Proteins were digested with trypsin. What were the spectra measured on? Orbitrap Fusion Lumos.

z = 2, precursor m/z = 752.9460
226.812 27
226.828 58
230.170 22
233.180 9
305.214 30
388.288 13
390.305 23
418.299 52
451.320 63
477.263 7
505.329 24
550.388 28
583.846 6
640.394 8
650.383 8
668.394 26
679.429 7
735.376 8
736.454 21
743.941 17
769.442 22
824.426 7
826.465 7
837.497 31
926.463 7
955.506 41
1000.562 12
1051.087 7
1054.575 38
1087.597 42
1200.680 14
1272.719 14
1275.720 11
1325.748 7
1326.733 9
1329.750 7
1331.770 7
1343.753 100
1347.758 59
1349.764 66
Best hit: [TMTpro]-LSYTGEVK[TMTpro]
Confidence: 99%
Modified residues: a TMTpro tag on the N-terminus and a TMTpro tag on K8; Chemical formula: C56[13C]14H115N11[15N]4O20; Calculated mass: 1503.8794 Da; Precursor mass error: -1.3 ppm; Share of listed intensity explained: 52%; Cleavages seen: 7 of 7; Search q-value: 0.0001; Precursor neutral mass: 1503.877 Da; Residues whose order the peaks leave open: none
Ions assigned:
451.32	y1
550.39	y2
679.43	y3
736.45	y4
837.50	y5
1000.56	y6
1087.60	y7
418.30	b1
505.33	b2
668.39	b3
769.44	b4
826.47	b5
955.51	b6
1054.58	b7
650.38	b3-H2O
390.31	a1
640.39	a3
743.94	prec-H2O++
305.21	intact tag